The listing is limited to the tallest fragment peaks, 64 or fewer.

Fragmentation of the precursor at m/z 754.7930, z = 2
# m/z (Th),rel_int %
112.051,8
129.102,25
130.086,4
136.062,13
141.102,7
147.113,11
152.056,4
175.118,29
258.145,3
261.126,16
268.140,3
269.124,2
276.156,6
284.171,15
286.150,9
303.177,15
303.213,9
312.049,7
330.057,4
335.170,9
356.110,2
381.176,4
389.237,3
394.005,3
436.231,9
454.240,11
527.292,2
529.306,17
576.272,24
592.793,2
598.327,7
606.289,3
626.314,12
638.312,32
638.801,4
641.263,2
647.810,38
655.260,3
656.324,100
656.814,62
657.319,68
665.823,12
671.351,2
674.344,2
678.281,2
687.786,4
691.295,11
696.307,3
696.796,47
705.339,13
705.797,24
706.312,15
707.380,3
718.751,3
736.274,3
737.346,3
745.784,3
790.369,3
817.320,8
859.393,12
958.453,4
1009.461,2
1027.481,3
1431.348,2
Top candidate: ERS[Phospho]VS[Phospho]VDSGEQR
Chance of being right: 0.99
Also possible: n/a
Formula: C52H91N19O29P2
Calculated mass: 1507.5705 Da
Error: +0.6 ppm
Intensity explained: 19%
Cleavages seen: 6 of 11
Stretches of unproven order: E1-R2, S3-S5, S8-E10
Peak annotations: 175.118 = y1, 268.140 = b2-18, 269.124 = b2-17, 286.150 = b2, 303.177 = y2, 454.240 = b4-98, 576.272 = y5, 691.295 = y6, 705.797 = precursor-98^2, 745.784 = precursor-18^2, 790.369 = y7, 859.393 = y8-98, 958.453 = y9-98

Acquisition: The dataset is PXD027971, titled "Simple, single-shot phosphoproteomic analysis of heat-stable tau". The study covers Macaca mulatta and Rattus norvegicus. Experimental condition: material: dorsolateral prefrontal cortex; time: 25.3 years of age; age group: aged; extract: heat-stable fraction, TiO2 phosphopeptide enrichment. The digestion used trypsin. Measured on Q Exactive.